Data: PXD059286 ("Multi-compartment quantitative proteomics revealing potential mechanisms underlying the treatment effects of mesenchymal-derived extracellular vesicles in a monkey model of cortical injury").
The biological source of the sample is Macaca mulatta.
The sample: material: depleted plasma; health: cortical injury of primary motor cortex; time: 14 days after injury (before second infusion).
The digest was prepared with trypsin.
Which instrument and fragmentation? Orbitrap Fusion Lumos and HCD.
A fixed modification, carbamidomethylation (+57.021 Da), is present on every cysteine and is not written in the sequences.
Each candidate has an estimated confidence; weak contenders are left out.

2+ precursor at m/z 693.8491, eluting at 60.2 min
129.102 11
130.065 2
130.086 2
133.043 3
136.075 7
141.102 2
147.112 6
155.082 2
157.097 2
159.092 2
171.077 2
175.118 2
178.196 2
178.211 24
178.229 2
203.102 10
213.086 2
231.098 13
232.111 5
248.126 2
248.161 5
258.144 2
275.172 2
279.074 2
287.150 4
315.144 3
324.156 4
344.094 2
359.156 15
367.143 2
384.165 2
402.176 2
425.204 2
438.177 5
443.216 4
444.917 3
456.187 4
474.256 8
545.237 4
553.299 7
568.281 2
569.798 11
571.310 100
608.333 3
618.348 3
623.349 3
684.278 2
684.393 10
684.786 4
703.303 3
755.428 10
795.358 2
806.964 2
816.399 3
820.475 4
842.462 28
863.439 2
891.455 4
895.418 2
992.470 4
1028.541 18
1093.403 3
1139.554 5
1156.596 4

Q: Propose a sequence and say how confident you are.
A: TEQWSALPPETK
P(correct): 0.99

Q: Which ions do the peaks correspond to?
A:
mz,ion
571.310,y5
842.462,y8
1028.541,y9
359.156,b3
231.098,b2
129.102,y1-H2O
569.798,y10-H2O++
203.102,a2
684.393,y6
755.428,y7
474.256,y4
553.299,y5-H2O
147.112,y1
248.161,y2
545.237,b4
1156.596,y10
324.156,int(PPE)
287.150,int(QW-CO)
703.303,b6
315.144,int(QW)
402.176,int(QWS)
159.092,immonium W
425.204,int(PPET)
213.086,b2-H2O
384.165,int(QWS-H2O)
130.086,y1-NH3

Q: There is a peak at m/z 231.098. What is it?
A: The identity of the m/z 231.098 peak is b2: the first 2 residues (TE), charge 1+.

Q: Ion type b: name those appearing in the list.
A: b2, b3, b4 and b6.

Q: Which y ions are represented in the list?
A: y1, y2, y4, y5, y6, y7, y8, y9 and y10.